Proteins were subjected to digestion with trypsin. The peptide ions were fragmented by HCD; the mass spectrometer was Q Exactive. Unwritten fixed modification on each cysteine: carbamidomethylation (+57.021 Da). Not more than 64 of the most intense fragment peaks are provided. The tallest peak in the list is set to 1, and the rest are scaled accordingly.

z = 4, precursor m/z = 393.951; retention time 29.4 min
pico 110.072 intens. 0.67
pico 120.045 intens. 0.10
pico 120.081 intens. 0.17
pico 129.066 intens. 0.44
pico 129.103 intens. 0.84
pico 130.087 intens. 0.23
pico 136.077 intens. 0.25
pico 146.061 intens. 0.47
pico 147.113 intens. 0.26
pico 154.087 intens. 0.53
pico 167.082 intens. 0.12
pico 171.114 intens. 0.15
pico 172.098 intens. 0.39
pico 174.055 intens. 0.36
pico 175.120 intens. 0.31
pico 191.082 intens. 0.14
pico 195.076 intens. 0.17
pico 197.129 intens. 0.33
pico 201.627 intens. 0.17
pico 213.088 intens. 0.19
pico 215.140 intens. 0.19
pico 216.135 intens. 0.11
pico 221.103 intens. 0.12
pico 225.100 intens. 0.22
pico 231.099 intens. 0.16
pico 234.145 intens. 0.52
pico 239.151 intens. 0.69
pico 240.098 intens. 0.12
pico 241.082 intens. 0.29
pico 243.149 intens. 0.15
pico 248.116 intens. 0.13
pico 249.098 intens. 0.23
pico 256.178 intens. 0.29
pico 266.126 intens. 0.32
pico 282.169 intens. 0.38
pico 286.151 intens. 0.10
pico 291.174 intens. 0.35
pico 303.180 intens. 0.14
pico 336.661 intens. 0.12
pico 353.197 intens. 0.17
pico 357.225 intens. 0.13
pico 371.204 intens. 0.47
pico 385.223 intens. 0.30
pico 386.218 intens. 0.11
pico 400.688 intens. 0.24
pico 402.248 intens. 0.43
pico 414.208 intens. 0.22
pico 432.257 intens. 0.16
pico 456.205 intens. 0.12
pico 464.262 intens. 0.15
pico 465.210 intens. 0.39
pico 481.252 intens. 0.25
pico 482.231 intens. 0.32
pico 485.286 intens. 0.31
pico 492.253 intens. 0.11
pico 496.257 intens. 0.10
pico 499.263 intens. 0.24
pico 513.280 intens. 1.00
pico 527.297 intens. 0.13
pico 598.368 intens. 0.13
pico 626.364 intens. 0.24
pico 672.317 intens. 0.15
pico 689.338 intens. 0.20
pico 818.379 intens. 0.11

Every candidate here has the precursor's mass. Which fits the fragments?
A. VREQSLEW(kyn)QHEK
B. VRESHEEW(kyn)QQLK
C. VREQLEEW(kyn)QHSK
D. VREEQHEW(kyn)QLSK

Option C: VREQLEEW(kyn)QHSK. Looking at matched b and y ions, we get 4 for A, 3 for B, 10 for C and 4 for D.

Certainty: high, 90%
Matched peaks: 110.07 is Imm-H; 129.10 is y1-H2O; 130.09 is y1-NH3; 147.11 is y1; 216.14 is y2-H2O; 225.10 is internal-HS; 234.15 is y2; 239.15 is b2-NH3; 256.18 is b2; 266.13 is internal-QH; 286.15 is internal-RE; 336.66 is y5-NH3^2; 353.20 is y3-H2O; 357.23 is a3; 371.20 is y3; 385.22 is b3; 400.69 is y6-H2O^2; 414.21 is internal-REQ; 465.21 is y7-H2O^2; 481.25 is y4-H2O; 485.29 is a4; 496.26 is b4-NH3; 499.26 is y4; 513.28 is b4; 527.30 is internal-REQL; 598.37 is a5; 626.36 is b5; 672.32 is y5-NH3; 689.34 is y5; 818.38 is y6